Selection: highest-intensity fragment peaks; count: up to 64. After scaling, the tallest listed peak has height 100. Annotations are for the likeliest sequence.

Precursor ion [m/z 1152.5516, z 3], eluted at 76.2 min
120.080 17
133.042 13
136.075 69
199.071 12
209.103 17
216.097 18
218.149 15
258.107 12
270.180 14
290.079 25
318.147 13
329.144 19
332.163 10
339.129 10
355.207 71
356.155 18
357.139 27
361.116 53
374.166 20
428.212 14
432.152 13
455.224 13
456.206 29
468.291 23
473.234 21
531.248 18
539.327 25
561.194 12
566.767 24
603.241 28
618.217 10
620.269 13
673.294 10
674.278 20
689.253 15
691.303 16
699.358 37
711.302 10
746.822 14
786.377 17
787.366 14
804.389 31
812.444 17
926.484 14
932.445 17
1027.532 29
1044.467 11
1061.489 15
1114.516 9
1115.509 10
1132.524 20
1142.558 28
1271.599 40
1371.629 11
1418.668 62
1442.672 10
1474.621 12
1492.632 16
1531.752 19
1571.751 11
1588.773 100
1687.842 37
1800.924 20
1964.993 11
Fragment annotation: 218.149 (y2 +AK), 355.207 (y3 +H), 468.291 (y4 +I), 539.327 (y5 +A), 699.358 (y6 +C[Carbamidomethyl]), 812.444 (y7 +L), 926.484 (y8 +N), 1027.532 (y9 +T), 1142.558 (y10 +D), 1271.599 (y11 +E), 1418.668 (y12 +F), 1531.752 (y13 +L), 1588.773 (y14 +G), 1687.842 (y15 +V), 1800.924 (y16 +L), 216.097 (b2 +QS), 374.166 (b4 +SA), 473.234 (b5 +V), 620.269 (b6 +M[Oxidation]), 691.303 (b7 +A), 804.389 (b8 +L), 932.445 (b9 +Q), 1061.489 (b10 +E), 1132.524 (b11 +A), 1492.632 (b14 +C[Carbamidomethyl]EA), 1571.751 (y14-NH3), 199.071 (b2-NH3), 356.155 (b4-H2O), 357.139 (b4-NH3), 455.224 (b5-H2O), 456.206 (b5-NH3), 603.241 (b6-NH3), 673.294 (b7-H2O), 674.278 (b7-NH3), 786.377 (b8-H2O), 787.366 (b8-NH3), 1044.467 (b10-NH3), 1114.516 (b11-H2O), 1115.509 (b11-NH3), 1474.621 (b14-H2O), 209.103 (HA internal), 258.107 (QE internal), 270.180 (LVG internal), 290.079 (C[Carbamidomethyl]E internal), 318.147 (AVM[Oxidation] internal), 329.144 (QEA internal), 332.163 (M[Oxidation]AL internal), 361.116 (EAC[Carbamidomethyl] internal), 432.152 (AC[Carbamidomethyl]EA internal), 120.080 (immonium F), 133.042 (immonium C(cam)), 136.075 (immonium Y)
Best hit: QSSAVM[Oxidation]ALQEAC[Carbamidomethyl]EAYLVGLFEDTNLC[Carbamidomethyl]AIHAK
Confidence: 99%
Modified residues: oxidation on M6, carbamidomethylation on C12 and carbamidomethylation on C26 | Protein match: Histone H3.1 (H3C1, P68431) | Order taken from the database: Q1-S2, S3-A4, C12-A14, A30-K31

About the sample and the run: Taxon: Homo sapiens. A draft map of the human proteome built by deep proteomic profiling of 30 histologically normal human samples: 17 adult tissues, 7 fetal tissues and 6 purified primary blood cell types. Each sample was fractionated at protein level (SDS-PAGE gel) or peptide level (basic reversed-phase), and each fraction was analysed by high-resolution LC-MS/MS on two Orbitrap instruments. Fragmentation: HCD.